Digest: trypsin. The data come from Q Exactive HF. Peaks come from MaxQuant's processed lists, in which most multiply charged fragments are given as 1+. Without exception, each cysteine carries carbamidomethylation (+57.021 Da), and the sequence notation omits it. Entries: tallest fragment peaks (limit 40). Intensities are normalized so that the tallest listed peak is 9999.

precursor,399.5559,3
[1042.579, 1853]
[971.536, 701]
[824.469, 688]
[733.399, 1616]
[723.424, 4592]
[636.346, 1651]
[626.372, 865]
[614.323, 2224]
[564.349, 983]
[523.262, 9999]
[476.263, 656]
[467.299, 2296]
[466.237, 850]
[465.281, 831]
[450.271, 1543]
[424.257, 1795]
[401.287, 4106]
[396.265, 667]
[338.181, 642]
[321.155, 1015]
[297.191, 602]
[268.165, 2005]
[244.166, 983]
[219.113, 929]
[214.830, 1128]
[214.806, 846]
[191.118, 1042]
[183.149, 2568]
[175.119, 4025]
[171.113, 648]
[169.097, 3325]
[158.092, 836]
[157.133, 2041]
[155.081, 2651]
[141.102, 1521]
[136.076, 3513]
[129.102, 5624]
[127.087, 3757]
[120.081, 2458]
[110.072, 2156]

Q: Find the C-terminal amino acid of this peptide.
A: Arginine, R.

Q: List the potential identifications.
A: GPAFTPPTRPR (confident)

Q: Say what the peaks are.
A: 120.081 -> imm(F) | 127.087 -> a2 | 155.081 -> b2 | 158.092 -> y1-NH3 | 175.119 -> y1 | 626.372 -> y5 | 723.424 -> y6 | 824.469 -> y7 | 971.536 -> y8 | 1042.579 -> y9

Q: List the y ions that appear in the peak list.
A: y1, y5, y6, y7, y8 and y9.